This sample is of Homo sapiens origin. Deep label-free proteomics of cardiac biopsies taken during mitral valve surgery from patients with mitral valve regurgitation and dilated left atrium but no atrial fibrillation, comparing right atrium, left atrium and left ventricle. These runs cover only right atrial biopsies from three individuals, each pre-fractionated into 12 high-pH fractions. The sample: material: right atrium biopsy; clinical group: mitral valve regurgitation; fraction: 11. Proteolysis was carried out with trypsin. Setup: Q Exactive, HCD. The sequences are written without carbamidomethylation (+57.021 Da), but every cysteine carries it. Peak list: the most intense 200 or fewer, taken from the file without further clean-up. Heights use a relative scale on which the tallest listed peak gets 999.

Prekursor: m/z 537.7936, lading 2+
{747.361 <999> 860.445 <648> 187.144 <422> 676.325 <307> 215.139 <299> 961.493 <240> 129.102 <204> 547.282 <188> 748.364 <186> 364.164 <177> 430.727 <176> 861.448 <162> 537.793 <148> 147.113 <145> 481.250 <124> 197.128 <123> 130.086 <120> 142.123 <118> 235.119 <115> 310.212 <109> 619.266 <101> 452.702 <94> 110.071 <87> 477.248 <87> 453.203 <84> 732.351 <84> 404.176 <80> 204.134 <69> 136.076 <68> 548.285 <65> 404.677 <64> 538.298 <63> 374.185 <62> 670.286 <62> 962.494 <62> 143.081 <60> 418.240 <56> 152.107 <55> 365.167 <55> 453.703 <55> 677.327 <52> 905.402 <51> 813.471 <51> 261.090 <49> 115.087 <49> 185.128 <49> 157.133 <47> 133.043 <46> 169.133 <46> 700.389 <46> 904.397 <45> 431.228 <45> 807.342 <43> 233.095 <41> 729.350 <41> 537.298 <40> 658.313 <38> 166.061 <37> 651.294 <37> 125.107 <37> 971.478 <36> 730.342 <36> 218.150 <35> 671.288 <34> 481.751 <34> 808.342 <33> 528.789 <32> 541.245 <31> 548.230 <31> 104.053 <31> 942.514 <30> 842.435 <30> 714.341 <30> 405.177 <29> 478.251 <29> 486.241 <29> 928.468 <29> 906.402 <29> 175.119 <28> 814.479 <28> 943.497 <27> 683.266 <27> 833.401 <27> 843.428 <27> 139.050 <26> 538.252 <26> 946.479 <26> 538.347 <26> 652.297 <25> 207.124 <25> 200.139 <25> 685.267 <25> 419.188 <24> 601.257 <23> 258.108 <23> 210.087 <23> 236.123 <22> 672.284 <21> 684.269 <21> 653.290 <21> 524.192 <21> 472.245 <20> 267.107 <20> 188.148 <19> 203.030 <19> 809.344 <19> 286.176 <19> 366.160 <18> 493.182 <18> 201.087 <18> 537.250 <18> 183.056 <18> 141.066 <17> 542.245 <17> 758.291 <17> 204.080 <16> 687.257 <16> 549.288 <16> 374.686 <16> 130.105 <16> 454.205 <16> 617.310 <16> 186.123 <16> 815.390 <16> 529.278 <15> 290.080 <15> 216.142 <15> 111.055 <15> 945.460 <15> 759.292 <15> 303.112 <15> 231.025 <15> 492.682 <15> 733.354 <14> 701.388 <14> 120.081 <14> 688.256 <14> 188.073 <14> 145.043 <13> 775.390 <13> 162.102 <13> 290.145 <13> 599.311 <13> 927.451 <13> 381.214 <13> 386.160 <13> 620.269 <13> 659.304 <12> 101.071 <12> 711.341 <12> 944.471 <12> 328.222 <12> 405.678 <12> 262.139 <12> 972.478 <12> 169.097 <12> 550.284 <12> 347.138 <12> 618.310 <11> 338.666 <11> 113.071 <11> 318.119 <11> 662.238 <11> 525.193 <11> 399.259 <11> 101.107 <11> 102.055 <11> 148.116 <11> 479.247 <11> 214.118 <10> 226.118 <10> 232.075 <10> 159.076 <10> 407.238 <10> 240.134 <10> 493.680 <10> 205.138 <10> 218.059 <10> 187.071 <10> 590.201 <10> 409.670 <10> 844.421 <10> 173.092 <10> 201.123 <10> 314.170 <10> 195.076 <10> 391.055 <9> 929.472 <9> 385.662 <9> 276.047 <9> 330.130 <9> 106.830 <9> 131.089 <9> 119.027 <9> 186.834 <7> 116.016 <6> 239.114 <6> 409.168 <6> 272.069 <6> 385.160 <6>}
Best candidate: LTIAEERDK 0.99
Calculated mass: 1073.5717 Da
Error: +0.9 ppm
Bonds covered: 8 of 8
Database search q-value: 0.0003
Observed mass: 1073.573 Da
What each peak is: y1+ 147.113, y2+ 262.139, y3+ 418.240, y4+ 547.282, y5+ 676.325, y5++ 338.666, y6+ 747.361, y6++ 374.185, y7+ 860.445, y7++ 430.727, y8+ 961.493, y8++ 481.250, b2+ 215.139, b3+ 328.222, b4+ 399.259, b8+ 928.468, y1-H2O+ 129.102, y1-NH3+ 130.086, y5-H2O+ 658.313, y5-NH3+ 659.304, y6-H2O+ 729.350, y6-NH3+ 730.342, y7-H2O+ 842.435, y8-NH3+ 944.471, y8-H2O++ 472.245, b2-H2O+ 197.128, b3-H2O+ 310.212, a2+ 187.144, precursor-H2O++ 528.789, precursor-NH3++ 529.278, precursor++ 537.793, internal IA-CO 157.133, internal AE-CO 173.092, internal IA 185.128, internal AE 201.087, internal TIA 286.176, internal IAE 314.170, internal AEE 330.130, immonium K 101.107, immonium E 102.055, y1-H2O+ 13C 130.105, y1-NH3+ 13C 131.089, y1+ 13C 148.116, a2+ 13C 188.148, b2+ 13C 216.142, y6++ 13C 374.686, y7++ 13C 431.228, y8++ 13C 481.751, precursor++ 13C 538.298, y4+ 13C 548.285, y4+ 13C2 549.288, y5+ 13C 677.327, y6+ 13C 748.364, y7+ 13C 861.448, b8+ 13C 929.472, y8+ 13C 962.494